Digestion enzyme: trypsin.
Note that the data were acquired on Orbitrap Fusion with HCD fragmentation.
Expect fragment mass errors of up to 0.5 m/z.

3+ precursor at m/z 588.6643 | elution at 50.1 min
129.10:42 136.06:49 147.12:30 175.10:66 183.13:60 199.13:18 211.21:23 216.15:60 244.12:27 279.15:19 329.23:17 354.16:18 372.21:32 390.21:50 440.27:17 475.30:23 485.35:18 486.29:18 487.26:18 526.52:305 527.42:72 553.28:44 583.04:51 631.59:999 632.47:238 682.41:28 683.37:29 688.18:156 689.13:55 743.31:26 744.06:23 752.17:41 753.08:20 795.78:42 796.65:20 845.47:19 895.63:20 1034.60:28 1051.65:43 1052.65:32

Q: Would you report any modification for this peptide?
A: The answer is no.

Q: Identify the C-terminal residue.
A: R = arginine.

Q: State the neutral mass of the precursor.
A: 1762.971 Da, where the mass equals 3 times (m/z − 1.00728).

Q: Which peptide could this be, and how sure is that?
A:
#1 SSSQLPIPSAIPRPASR, high, 99%

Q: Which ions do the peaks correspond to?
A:
mz,ion
683.37,y6
1051.65,y10
526.52,y10²⁺
631.59,y12²⁺
688.18,y13²⁺
390.21,b4
1034.60,y10-NH3
372.21,b4-H2O
147.12,a2
475.30,a5
1052.65,y10 iso1

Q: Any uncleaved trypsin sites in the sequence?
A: Missed sites: 0.

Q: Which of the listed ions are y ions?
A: y6, y10, y12 and y13.